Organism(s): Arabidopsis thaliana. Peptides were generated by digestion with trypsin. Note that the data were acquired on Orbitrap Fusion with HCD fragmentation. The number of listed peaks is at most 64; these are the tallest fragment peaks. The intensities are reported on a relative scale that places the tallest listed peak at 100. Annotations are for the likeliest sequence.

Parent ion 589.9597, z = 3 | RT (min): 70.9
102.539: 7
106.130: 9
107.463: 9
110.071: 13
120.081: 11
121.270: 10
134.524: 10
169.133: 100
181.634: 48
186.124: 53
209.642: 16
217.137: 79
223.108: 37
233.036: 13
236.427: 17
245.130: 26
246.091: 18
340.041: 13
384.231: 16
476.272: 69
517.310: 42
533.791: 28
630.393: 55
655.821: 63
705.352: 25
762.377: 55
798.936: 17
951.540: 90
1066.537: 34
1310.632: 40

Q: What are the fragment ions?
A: y9 951.540 | a2 217.137 | y9++ 476.272 | y12++ 655.821 | y6 630.393 | y14++ 762.377 | y5 517.310 | y12 1310.632 | y10++ 533.791 | b2 245.130 | y13++ 705.352 | int(MN) 246.091 | y7++ 384.231 | imm. H 110.071

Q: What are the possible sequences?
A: LMNVDEDPSHLSAIAR, near certain

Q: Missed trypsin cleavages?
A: Count: 0.

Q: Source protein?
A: Diphosphomevalonate decarboxylase MVD2, peroxisomal (MVD2, F4JCU3), residues 143 to 158 (other genes whose proteins hold it: 4).

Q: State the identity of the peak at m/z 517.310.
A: The signal at m/z 517.310 is annotated y5: the last 5 residues (SAIAR), charge 1+.